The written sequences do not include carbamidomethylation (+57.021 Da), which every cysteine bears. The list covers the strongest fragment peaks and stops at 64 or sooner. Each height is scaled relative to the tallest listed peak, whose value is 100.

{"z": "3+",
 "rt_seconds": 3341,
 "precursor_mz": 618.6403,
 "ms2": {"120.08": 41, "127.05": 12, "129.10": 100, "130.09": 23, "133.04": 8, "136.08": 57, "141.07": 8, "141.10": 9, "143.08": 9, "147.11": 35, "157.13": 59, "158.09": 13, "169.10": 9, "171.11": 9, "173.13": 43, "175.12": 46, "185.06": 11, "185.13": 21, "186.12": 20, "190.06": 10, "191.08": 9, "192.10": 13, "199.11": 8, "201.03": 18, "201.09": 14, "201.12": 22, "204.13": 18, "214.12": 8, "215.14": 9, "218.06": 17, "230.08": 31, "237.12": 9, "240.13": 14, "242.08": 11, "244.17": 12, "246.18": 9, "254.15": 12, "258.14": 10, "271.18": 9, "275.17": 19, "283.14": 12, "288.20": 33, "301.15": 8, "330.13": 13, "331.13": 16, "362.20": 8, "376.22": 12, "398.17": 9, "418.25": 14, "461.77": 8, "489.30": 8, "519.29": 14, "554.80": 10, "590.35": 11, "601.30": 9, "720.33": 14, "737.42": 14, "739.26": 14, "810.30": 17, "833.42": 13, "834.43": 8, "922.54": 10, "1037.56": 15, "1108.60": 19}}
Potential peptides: {"GCDNVSIADGKFTLTAGK": "secure, 99%"}
Modifications: only the fixed ones
Elemental formula: C78H128N22O28S
Monoisotopic mass: 1852.8989 Da
Precursor error: +0.1 ppm
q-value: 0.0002
Protein match: Lipoprotein (TDE_0626, Q73Q18)
Residues: 219-236
Observed mass: 1852.899 Da
Stretches of unproven order: G1-C2, D3-I7, G10-K11
Assigned peaks: y1-H2O = 129.10; F immonium = 120.08; y1 = 147.11; y1-NH3 = 130.09; y2-H2O = 186.12; y3 = 275.17; y11 = 1108.60; y2 = 204.13; b2 = 218.06; y10 = 1037.56; y10++ = 519.29; y7 = 737.42; NVS-H2O internal = 283.14; y4 = 376.22; y6 = 590.35; y3-NH3 = 258.14; y9 = 922.54; y11++ = 554.80; a2 = 190.06; NVS internal = 301.15; FTL internal = 362.20; y9++ = 461.77; C(cam) immonium = 133.04; y5 = 489.30

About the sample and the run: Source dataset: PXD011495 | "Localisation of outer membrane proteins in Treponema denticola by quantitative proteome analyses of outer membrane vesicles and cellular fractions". The origin of the sample is Treponema denticola ATCC 35405. Sample conditions: strain: ATCC 35405. Peptides were produced with trypsin as the protease. Acquired on Q Exactive.